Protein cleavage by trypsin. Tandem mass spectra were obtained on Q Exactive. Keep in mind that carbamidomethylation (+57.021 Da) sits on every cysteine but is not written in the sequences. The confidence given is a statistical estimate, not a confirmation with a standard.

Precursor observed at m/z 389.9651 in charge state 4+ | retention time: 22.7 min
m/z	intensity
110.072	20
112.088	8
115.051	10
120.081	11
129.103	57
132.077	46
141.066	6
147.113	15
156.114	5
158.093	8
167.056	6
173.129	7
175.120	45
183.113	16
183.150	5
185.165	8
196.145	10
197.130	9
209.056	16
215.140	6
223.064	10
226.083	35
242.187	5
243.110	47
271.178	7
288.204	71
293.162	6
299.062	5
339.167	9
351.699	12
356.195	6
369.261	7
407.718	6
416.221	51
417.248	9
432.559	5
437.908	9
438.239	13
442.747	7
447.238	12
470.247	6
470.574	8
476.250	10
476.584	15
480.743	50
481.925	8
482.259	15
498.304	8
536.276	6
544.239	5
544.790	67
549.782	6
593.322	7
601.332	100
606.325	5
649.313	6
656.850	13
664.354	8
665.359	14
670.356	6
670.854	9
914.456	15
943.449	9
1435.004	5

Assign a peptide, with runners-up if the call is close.
INQLKEEREELR - 0.99

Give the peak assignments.
601.33 -> y9 2+, 288.20 -> y2, 544.79 -> y8 2+, 416.22 -> y6 2+, 480.74 -> y7 2+, 243.11 -> int NQ, 175.12 -> y1, 665.36 -> y10 2+, 656.85 -> y10-NH3 2+, 351.70 -> y5 2+, 417.25 -> y3, 943.45 -> y7-NH3, 339.17 -> b3-NH3, 158.09 -> y1-NH3, 481.93 -> y11 3+, 112.09 -> imm R-NH3, 271.18 -> y2-NH3, 356.20 -> b3, 536.28 -> y8-NH3 2+, 242.19 -> int LK, 544.24 -> int EERE